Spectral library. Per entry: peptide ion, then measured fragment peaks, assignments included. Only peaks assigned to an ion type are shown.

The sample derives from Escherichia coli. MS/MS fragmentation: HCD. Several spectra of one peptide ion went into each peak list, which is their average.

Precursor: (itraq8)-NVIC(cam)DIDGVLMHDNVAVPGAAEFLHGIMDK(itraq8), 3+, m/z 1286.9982
110.073 991 Imm-H; 253.094 176 internal-HD; 305.212 182 whole tag; 367.139 150 internal-HDN; 419.256 694 b1
426.200 134 internal-PGAAE; 451.319 644 y1; 466.207 170 internal-HDNV; 490.333 233 a2; 518.325 659 b2
566.350 120 y2; 631.411 439 b3; 697.387 230 y3; 836.431 180 b12^2; 845.456 255 y13^2
867.495 482 y5; 893.947 251 b13^2; 906.471 416 b5; 950.972 489 b14^2; 951.471 665 b14^2 13C
1000.506 450 b15^2; 1004.555 371 y6; 1019.542 178 b6; 1027.506 123 b16-NH3^2; 1036.021 427 b16^2
1085.549 207 b17^2; 1134.589 410 b7; 1191.599 263 b8; 1264.697 165 y8; 1290.669 420 b9
1403.767 290 b10; 1534.797 190 b11; 1535.814 274 y11; 1689.905 999 y13
ID confidence: 99%